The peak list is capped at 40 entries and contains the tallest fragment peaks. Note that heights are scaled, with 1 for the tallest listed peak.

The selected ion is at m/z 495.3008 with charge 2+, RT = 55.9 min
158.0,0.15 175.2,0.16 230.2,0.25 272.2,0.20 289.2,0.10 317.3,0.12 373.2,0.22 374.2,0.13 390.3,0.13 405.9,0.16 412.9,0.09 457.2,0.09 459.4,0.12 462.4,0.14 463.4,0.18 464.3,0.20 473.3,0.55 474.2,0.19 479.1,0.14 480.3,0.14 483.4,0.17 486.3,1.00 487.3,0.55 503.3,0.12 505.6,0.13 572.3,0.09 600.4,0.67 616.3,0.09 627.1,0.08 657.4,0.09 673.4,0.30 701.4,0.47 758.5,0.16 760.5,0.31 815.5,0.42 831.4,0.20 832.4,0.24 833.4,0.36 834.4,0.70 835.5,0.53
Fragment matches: y1+ at 175.2; a1+ or y3+ at 289.2; b1+ at 317.3; y4-NH3+ at 373.2; b2+ at 374.2; y4+ at 390.3; a3+ at 459.4; precursor-H2O++ at 486.3; y5+ at 503.3; b4+ at 600.4; y6+ at 616.3; y7+ at 673.4; b5+ at 701.4; b6+ at 758.5; b7+ at 815.5
Putative IDs:
* (tmt)-SGLITGGR, very high, 99%
PTMs: a TMT 6/10/11-plex tag on the N-terminus; Calculated mass: 988.5868 Da; Error: +0.2 ppm; Bond coverage: 7 of 7; From protein: Cohesin complex subunit psm1 (PAPYR_10275, A0ABQ8UC22); Position in protein: 191-198; Organism: Paratrimastix pyriformis; Observed mass: 988.587 Da

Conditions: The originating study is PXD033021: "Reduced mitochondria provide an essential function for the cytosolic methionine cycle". The sample was prepared from Paratrimastix pyriformis. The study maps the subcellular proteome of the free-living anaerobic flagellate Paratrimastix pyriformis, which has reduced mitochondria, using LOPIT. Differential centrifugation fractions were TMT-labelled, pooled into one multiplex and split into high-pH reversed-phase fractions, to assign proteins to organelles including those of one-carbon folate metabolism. Conditions of this sample: material: cells; tmt channels: differential centrifugation subcellular fractions (LOPIT). Protease: trypsin. Mass spectrometer Orbitrap Fusion, fragmentation CID. Fragment masses are of low resolution, good to about 0.5 m/z.